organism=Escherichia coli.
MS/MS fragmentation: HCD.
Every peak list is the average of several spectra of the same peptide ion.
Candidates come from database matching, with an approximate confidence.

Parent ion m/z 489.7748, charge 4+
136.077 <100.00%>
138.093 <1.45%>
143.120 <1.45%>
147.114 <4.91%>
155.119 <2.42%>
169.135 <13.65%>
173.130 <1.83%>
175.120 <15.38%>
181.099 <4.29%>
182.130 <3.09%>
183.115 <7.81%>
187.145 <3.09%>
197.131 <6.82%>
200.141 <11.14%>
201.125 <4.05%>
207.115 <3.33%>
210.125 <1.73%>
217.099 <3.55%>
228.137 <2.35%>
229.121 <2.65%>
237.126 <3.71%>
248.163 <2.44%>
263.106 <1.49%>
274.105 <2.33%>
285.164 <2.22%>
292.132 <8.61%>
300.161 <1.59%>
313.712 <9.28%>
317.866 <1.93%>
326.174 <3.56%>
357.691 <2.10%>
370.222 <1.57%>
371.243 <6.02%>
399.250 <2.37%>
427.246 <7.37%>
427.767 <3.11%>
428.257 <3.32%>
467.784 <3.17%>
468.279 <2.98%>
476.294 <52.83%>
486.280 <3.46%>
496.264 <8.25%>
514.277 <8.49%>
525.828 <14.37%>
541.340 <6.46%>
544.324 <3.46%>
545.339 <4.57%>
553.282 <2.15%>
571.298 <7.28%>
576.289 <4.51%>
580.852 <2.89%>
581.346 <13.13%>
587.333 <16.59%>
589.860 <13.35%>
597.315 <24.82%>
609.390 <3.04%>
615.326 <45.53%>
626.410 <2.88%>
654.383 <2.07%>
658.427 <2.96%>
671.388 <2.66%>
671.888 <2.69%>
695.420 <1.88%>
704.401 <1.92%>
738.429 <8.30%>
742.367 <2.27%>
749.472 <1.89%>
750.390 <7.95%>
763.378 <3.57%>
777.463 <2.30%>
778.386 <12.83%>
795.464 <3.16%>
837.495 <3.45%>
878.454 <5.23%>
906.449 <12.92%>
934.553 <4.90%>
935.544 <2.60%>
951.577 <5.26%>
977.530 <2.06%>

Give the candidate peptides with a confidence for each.
* [Carbamidomethyl]-RVGGSTYQVPVEVRPVR	99%

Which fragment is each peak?
136.077 is imm(Y), 169.135 is int. VP-CO, 175.120 is y1, 197.131 is int. VP, 200.141 is int. QV-CO, 201.125 is int. VE-CO, 228.137 is int. QV, 229.121 is int. VE, 292.132 is int. YQ, 313.712 is y5²⁺, 317.866 is y8³⁺, 326.174 is int. PVE, 370.222 is b3, 371.243 is y3, 399.250 is a4, 427.246 is b4, 427.767 is y7²⁺, 467.784 is y8-NH3²⁺, 468.279 is y8-NH3²⁺ 13C, 476.294 is y8²⁺, 486.280 is a5, 496.264 is b5-H2O, 514.277 is b5, 525.828 is y9²⁺, 580.852 is y10-H2O²⁺, 581.346 is y10-NH3²⁺, 587.333 is a6, 589.860 is y10²⁺, 597.315 is b6-H2O, 609.390 is y5-NH3, 615.326 is b6, 626.410 is y5, 671.388 is y11²⁺, 671.888 is y11²⁺ 13C, 738.429 is y6-NH3, 750.390 is a7, 778.386 is b7, 837.495 is y7-NH3, 878.454 is a8, 906.449 is b8, 934.553 is y8-NH3, 935.544 is y8-NH3 13C, 951.577 is y8

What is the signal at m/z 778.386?
m/z 778.386 is b7: the first 7 residues (RVGGSTY), charge 1+.